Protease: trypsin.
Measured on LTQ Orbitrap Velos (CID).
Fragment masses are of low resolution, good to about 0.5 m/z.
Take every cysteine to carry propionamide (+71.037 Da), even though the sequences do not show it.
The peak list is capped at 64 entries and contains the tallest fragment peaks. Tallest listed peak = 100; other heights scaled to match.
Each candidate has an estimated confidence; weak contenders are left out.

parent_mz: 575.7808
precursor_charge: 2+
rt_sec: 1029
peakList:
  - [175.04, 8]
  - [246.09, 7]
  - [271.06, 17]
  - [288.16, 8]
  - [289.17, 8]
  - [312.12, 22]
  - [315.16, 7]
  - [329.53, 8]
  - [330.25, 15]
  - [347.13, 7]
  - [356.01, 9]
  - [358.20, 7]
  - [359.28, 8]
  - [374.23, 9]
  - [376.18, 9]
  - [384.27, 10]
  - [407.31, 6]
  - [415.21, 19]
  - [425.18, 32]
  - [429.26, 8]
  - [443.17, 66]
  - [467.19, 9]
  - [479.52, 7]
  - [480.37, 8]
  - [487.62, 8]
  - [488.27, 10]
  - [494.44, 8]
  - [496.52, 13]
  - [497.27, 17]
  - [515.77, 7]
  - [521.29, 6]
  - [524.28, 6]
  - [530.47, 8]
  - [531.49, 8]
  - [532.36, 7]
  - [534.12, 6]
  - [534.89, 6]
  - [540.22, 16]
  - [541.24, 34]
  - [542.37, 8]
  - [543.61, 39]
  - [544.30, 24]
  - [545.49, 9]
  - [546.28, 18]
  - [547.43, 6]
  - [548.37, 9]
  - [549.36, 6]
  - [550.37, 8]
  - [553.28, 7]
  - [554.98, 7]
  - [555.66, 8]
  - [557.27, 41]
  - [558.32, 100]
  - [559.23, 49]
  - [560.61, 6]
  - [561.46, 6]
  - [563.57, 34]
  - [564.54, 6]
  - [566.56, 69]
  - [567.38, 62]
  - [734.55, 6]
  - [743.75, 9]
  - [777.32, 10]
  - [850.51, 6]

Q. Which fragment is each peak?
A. 175.04: y1, 246.09: b3, 271.06: y2-17 or y5-18^2, 288.16: y2, 356.01: b4-18, 359.28: y3, 374.23: b4, 488.27: y4, 521.29: b5, 540.22: y10^2, 559.23: y5, 566.56: precursor-18^2, 777.32: y7

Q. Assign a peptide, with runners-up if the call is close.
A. ASSQM(+15.99)AAEALR
Est. probability: 0.99

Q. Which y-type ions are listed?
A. y1, y2, y3, y4, y5, y7 and y10.

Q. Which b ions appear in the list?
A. b3, b4 and b5.

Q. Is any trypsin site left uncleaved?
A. The peptide contains none.

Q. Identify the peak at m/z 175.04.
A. m/z 175.04 corresponds to y1, i.e. the last residue (R), charge 1+.